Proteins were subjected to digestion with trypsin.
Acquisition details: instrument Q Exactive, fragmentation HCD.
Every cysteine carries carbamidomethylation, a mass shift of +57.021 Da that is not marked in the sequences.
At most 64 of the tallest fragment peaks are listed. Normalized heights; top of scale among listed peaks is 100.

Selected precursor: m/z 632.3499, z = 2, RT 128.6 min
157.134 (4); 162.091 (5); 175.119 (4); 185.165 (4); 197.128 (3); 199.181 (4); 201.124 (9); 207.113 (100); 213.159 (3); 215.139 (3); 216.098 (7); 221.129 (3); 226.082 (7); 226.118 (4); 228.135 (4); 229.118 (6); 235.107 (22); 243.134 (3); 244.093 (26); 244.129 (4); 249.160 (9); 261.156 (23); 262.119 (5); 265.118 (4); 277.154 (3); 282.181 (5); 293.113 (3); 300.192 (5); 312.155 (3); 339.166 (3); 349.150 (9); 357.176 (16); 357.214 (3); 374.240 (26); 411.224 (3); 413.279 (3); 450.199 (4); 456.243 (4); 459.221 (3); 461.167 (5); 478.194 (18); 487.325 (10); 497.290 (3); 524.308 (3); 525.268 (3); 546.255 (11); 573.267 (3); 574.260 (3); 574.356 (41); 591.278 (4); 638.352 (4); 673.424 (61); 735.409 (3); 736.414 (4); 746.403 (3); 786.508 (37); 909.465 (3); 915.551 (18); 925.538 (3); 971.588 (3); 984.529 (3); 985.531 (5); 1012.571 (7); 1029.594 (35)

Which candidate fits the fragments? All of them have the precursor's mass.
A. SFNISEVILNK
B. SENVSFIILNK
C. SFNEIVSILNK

Option C. b and y ions matched: 7 for A, 4 for B and 12 for C.

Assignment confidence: 0.99
Interpreted peaks:
| m/z | ion |
|---|---|
| 185.165 | int IV-CO |
| 201.124 | int SI |
| 207.113 | a2 |
| 213.159 | int IV |
| 215.139 | int EI-CO |
| 216.098 | int NE-CO |
| 226.082 | int NE-H2O |
| 228.135 | int LN |
| 235.107 | b2 |
| 243.134 | int EI |
| 244.093 | int NE |
| 244.129 | y2-NH3 |
| 261.156 | y2 |
| 262.119 | int FN |
| 282.181 | int IVS-H2O |
| 300.192 | int IVS |
| 339.166 | int NEI-H2O |
| 349.150 | b3 |
| 357.176 | int NEI |
| 357.214 | y3-NH3 |
| 374.240 | y3 |
| 413.279 | int IVSI |
| 450.199 | a4 |
| 456.243 | int NEIV |
| 461.167 | b4-NH3 |
| 478.194 | b4 |
| 487.325 | y4 |
| 573.267 | b5-H2O |
| 574.356 | y5 |
| 591.278 | b5 |
| 673.424 | y6 |
| 786.508 | y7 |
| 915.551 | y8 |
| 985.531 | b9-H2O |
| 1012.571 | y9-NH3 |
| 1029.594 | y9 |